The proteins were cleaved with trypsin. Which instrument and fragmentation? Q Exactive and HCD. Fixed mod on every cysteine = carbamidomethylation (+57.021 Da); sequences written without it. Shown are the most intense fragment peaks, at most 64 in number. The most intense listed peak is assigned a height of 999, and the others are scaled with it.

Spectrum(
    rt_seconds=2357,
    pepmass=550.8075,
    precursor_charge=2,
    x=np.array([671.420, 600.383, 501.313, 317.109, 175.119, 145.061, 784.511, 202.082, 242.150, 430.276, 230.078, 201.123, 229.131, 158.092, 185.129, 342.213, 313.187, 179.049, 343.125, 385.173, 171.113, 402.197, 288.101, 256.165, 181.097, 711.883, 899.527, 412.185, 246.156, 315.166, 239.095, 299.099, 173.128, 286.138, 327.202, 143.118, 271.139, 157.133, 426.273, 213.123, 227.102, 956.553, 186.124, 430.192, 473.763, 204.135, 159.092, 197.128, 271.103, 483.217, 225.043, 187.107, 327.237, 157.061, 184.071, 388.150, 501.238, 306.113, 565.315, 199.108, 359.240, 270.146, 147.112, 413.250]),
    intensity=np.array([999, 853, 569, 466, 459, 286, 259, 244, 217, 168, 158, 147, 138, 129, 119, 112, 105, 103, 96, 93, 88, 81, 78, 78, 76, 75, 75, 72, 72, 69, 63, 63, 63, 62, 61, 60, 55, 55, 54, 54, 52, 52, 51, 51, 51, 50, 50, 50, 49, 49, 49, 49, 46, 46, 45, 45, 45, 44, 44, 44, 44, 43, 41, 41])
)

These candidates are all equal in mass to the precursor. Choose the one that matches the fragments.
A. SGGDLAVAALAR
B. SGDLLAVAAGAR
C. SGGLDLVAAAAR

A, sequence SGGDLAVAALAR.

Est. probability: 99%
Explained peaks: 143.118 internal AV-CO; 145.061 b2; 157.133 internal LA-CO; 158.092 y1-NH3; 171.113 internal AV; 175.119 y1; 184.071 b3-H2O; 185.129 internal LA; 202.082 b3; 229.131 y2-NH3; 230.078 internal GGD; 242.150 internal AVA; 246.156 y2; 256.165 internal AAL; 286.138 internal GDL; 299.099 b4-H2O; 313.187 internal AVAA; 317.109 b4; 327.202 internal AALA; 342.213 y3-NH3; 359.240 y3; 402.197 a5; 412.185 b5-H2O; 413.250 y4-NH3; 430.192 b5; 430.276 y4; 483.217 b6-H2O; 501.313 y5; 600.383 y6; 671.420 y7; 784.511 y8; 899.527 y9; 956.553 y10